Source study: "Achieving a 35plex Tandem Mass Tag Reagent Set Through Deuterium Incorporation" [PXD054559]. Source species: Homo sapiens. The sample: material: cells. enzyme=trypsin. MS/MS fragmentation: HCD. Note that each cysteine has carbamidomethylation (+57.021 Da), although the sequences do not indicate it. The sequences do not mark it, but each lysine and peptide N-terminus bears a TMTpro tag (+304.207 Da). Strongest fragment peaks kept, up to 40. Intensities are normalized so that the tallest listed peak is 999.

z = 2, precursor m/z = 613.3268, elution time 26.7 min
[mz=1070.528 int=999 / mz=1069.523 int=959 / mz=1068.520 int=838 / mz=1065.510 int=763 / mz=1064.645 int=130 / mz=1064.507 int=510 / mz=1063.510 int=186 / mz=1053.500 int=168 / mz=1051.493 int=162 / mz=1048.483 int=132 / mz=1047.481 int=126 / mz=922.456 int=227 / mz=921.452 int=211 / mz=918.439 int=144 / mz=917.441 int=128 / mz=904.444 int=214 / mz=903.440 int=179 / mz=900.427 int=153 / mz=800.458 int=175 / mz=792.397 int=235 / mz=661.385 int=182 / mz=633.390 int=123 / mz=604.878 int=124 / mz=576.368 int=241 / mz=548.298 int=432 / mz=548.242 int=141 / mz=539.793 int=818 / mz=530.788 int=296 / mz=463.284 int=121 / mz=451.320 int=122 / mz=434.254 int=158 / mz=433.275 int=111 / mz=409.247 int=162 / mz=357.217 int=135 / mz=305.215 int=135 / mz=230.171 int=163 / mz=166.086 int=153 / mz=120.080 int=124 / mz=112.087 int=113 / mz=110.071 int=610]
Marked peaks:
ion	m/z
b(2)	548.298
b(6)++	530.788
y(6)	792.397
b(3)	661.385
b(4)-NH3	800.458
b(4)++	409.247
b(1)	434.254
y(1)	166.086
y(4)-NH3	548.242
intact tag	305.215
Imm-F	120.080
a(3)	633.390
Imm-R-NH3	112.087
Top hit: ENIRQDF [95%]
Modified residues: only the fixed ones; Molecular formula: C47[13C]7H85N13[15N]2O17; Monoisotopic mass: 1224.6423 Da; Mass error: -2.7 ppm; Share of listed intensity explained: 22%; Bonds covered: 5 of 6; Protein match: Pre-mRNA-splicing factor SPF27 (BCAS2, O75934); Species: Homo sapiens; Precursor neutral mass: 1224.639 Da